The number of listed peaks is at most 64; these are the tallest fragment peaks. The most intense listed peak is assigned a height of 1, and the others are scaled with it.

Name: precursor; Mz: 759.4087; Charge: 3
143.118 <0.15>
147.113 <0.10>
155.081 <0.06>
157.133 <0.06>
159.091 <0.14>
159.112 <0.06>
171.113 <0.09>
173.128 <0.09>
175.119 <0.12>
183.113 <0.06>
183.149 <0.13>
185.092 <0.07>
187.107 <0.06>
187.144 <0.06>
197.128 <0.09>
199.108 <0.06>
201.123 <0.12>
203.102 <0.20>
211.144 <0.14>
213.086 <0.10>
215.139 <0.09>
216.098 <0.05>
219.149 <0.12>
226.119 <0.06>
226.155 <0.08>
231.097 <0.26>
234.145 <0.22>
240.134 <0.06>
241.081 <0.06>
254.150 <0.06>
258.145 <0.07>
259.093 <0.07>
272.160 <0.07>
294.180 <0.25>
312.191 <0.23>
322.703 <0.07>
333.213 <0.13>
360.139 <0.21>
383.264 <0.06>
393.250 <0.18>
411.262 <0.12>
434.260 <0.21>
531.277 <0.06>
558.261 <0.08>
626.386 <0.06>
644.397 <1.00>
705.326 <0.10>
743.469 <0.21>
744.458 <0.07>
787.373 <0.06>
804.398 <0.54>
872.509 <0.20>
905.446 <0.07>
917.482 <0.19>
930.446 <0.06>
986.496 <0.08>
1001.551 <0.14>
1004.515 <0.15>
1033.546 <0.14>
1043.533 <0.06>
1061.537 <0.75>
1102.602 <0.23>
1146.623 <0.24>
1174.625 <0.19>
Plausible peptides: {"VFSRQADLSGITEEVPLTVSK": "confident, 99%"}
Mods: none; Chemical formula: C100H166N26O34; Bonds covered: 13 of 20; Measured neutral mass: 2275.204 Da
Matched peaks:
y6	644.397
b10	1061.537
b7	804.398
internal TE	231.097
internal PLT-H2O	294.180
a11	1146.623
internal PLT	312.191
y10	1102.602
y2	234.145
y4	434.260
y7	743.469
internal TEE	360.139
y8	872.509
internal TE-CO	203.102
b11	1174.625
b8	917.482
internal GI-CO	143.118
b9	1004.515
a10	1033.546
internal PL	211.144
y9	1001.551
internal PL-CO	183.149
y3	333.213
internal LS	201.123
internal VPLT	411.262
a2	219.149
y1	147.113
internal TE-H2O	213.086
internal LS-CO	173.128
internal GI	171.113
internal IT	215.139
internal VP	197.128
b9-H2O	986.496
internal GIT	272.160
internal EE	259.093
y6^2	322.703
internal LSG	258.145
internal GIT-H2O	254.150
y6-H2O	626.386
internal EE-H2O	241.081
b10-H2O	1043.533
internal IT-CO	187.144
internal VS	187.107
internal LSG-H2O	240.134
internal LS-H2O	183.113
b10^2	531.277
b7-NH3	787.373
internal VS-CO	159.112

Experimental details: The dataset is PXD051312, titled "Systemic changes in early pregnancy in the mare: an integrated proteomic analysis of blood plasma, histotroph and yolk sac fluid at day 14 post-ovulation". The sample originates from Equus caballus. Plasma lysed in Na2CO3 with inhibitors, sonicated, urea/thiourea denatured, reduced (DTT), alkylated (iodoacetamide), Lys-C/trypsin digested, lipids precipitated with formic acid, desalted; processed in batches of 12; LC-MS/MS on Orbitrap (Exactive Plus / Exploris 480). The enzyme used for digestion was trypsin. Fragmentation | HCD.